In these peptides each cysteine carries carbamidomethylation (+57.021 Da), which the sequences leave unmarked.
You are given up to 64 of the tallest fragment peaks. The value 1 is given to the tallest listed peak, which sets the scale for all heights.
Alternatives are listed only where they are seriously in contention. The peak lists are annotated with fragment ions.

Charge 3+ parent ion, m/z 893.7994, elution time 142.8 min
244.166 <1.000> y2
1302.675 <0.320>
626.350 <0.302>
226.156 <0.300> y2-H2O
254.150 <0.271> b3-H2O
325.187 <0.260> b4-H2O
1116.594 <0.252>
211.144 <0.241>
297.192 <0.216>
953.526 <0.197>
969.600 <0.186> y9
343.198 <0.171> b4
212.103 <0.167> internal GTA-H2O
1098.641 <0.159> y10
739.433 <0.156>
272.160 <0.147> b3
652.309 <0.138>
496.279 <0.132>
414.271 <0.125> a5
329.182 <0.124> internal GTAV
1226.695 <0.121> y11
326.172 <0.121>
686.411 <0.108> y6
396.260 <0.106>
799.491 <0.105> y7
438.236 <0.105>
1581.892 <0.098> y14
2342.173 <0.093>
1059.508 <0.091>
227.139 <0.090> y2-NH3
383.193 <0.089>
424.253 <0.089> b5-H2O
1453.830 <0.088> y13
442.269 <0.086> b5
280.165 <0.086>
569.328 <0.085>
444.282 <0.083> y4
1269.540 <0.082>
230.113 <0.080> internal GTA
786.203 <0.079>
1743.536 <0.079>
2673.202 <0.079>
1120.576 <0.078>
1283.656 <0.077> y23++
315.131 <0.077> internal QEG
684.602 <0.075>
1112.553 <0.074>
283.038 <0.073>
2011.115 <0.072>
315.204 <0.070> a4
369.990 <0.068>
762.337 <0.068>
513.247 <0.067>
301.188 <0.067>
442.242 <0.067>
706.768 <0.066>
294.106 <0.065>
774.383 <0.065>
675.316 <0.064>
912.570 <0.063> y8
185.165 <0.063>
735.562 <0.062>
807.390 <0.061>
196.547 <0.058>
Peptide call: LGTAVMSDWHQNLQEGLLELSLPK
Estimated confidence: secure, 99%
Other candidates: n/a
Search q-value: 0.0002
Protein's organism: Sparus aurata
Observed mass: 2678.376 Da
Residues whose order the peaks leave open: G2-T3, M6-H10, N12-L13, E19-L20, S21-L22, P23-K24

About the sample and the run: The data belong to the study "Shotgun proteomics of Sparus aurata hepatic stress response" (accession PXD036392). The sample was sourced from Sparus aurata. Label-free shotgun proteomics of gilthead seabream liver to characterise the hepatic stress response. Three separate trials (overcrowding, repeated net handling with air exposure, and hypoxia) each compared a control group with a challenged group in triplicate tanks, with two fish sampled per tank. Digestion: trypsin. The data come from Q Exactive.